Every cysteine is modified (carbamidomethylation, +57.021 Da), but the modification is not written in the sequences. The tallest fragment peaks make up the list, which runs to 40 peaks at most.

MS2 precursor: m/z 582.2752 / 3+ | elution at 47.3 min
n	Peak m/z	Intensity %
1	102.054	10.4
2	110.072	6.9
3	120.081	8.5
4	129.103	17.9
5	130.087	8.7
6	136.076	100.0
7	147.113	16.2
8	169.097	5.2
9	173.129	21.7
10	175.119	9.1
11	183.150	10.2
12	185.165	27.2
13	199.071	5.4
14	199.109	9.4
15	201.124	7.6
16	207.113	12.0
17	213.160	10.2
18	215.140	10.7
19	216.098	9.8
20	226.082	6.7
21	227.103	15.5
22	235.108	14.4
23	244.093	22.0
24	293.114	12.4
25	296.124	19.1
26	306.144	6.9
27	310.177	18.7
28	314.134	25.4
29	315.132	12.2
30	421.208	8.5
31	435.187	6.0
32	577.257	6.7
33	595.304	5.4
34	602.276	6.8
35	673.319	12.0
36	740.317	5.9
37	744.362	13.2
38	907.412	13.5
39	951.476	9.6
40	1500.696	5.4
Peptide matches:
1) NEAPESPLYAAYEYK, 99%
Modified residues: none | Mass error: +2.6 ppm | Explained intensity: 73% | Bonds covered: 8 of 14 | Precursor neutral mass: 1743.804 Da | Residues the ladder does not order: N1-E2, P4-L8, Y12-E13
Explained peaks:
- y1, 147.113
- y2, 310.177
- y4, 602.276
- y5, 673.319
- y6, 744.362
- y7, 907.412
- b2, 244.093
- b3, 315.132
- y1-H2O, 129.103
- y1-NH3, 130.087
- y3-H2O, 421.208
- b2-H2O, 226.082
- a2, 216.098
- internal AP, 169.097
- internal PE-CO, 199.109
- internal YA-CO, 207.113
- internal PE, 227.103
- internal YA, 235.108
- internal YE, 293.114
- internal PES-H2O, 296.124
- internal YAA, 306.144
- internal PES, 314.134
- internal AAYE, 435.187
- imm(E), 102.054
- imm(Y), 136.076

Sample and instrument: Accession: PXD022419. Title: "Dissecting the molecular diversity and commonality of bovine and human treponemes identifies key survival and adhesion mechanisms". Experimental condition: organism: Treponema pedis; material: cell pellet. The proteins were cleaved with trypsin. MS used: Q Exactive.